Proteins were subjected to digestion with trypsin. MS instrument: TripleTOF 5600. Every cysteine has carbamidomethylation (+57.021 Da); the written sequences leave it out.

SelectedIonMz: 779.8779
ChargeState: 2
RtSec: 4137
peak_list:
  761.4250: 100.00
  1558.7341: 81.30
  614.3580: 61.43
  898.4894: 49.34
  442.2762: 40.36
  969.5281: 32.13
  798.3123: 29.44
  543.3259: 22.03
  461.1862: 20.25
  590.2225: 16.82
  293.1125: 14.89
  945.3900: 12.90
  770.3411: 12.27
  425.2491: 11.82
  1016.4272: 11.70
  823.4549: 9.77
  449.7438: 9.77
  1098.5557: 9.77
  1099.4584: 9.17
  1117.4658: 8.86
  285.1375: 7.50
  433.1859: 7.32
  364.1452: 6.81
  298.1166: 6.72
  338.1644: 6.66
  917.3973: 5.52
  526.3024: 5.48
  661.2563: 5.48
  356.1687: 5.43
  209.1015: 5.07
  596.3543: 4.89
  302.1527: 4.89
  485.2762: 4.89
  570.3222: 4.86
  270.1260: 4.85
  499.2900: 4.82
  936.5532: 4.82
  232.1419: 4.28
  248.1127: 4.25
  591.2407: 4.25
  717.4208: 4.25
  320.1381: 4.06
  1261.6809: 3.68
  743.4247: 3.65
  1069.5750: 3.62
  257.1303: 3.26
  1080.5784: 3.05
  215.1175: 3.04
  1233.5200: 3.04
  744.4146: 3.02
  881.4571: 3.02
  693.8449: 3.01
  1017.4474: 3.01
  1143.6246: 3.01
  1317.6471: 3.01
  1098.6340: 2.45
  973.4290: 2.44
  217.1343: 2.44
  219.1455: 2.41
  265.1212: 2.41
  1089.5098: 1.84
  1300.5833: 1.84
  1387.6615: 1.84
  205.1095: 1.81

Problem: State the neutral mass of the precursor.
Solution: 1557.741 Da = 2 × (m/z − 1.00728).

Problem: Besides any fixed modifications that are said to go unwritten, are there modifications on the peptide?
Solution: Yes. Modification list: cyclisation to pyroglutamate on the N-terminus.

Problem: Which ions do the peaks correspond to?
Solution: 232.1419: y2 +GR; 442.2762: y4 +PL; 543.3259: y5 +T; 614.3580: y6 +A; 761.4250: y7 +F; 898.4894: y8 +H; 449.7438: y8^2; 969.5281: y9 +A; 485.2762: y9^2; 1098.5557: y10 +E; 298.1166: b2 +(pyro)-QW; 461.1862: b3 +Y; 590.2225: b4 +E; 661.2563: b5 +A; 798.3123: b6 +H; 945.3900: b7 +F; 1016.4272: b8 +A; 1117.4658: b9 +T; 215.1175: y2-17; 425.2491: y4-17; 526.3024: y5-17; 596.3543: y6-18; 743.4247: y7-18; 744.4146: y7-17; 881.4571: y8-17; 1080.5784: y10-18; 1099.4584: b9-18; 270.1260: a2; 433.1859: a3; 917.3973: a7; 1558.7341: precursor; 209.1015: int(AH); 293.1125: int(YE); 356.1687: int(AHF)

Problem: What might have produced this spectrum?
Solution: (pyro)-QWYEAHFATPLGR
Confidence in the match: 0.99